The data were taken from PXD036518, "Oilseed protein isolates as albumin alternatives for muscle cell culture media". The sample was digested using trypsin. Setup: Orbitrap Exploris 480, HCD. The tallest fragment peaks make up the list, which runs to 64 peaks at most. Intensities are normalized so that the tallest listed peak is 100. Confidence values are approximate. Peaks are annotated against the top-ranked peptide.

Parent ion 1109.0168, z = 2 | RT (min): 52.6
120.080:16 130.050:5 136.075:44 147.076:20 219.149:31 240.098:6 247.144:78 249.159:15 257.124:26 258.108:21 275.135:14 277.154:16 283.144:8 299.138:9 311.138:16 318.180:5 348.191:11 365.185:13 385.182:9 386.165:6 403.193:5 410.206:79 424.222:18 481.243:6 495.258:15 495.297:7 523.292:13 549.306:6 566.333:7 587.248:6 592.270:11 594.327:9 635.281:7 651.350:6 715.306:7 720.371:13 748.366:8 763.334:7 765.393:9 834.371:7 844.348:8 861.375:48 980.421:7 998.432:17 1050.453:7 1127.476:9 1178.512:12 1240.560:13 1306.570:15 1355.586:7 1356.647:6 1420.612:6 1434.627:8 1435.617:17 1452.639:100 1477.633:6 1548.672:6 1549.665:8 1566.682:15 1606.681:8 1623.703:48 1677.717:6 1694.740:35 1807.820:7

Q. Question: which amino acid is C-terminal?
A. Residue: glutamine (Q).

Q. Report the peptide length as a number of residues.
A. A total of 19 residues.

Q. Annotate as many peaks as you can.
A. y1 +Q at 147.076; y2 +Q at 275.135; y3 +Q at 403.193; y5 +TM at 635.281; y7 +PE at 861.375; y8 +H at 998.432; y9 +E at 1127.476; y10 +I at 1240.560; y11 +D at 1355.586; y12 +P at 1452.639; y13 +N at 1566.682; y14 +G at 1623.703; y15 +A at 1694.740; y16 +L at 1807.820; b2 +VF at 247.144; b3 +Y at 410.206; b4 +L at 523.292; b5 +A at 594.327; b6 +G at 651.350; b7 +N at 765.393; b12 at 1356.647; y1-17 at 130.050; y2-18 at 257.124; y2-17 at 258.108; y3-18 at 385.182; y3-17 at 386.165; y7-17 at 844.348; y8-18 at 980.421; y12-18 at 1434.627; y12-17 at 1435.617; y13-18 at 1548.672; y13-17 at 1549.665; y14-17 at 1606.681; y15-17 at 1677.717; b7-17 at 748.366; a2 at 219.149; a4 at 495.297; a5 at 566.333; int. YL-28 at 249.159; int. YL at 277.154; int. FY-28 at 283.144; int. FY at 311.138; int. YLA at 348.191; int. FYL at 424.222; int. FYLA at 495.258; int. PETMQ at 587.248; int. PDIEH at 592.270; int. PETMQQ at 715.306; imm(F) at 120.080; imm(Y) at 136.075

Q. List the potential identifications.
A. VFYLAGNPDIEHPETMQQQ (0.99)

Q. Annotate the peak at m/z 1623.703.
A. Identity of m/z 1623.703: y14 - the last 14 residues (GNPDIEHPETMQQQ), charge 1+.

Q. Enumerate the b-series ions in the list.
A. b2, b3, b4, b5, b6, b7 and b12.

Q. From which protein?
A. Glycinin G5 (GY5, P04347, Glycine max), residues 186 to 204; number of other genes with the same peptide: 1.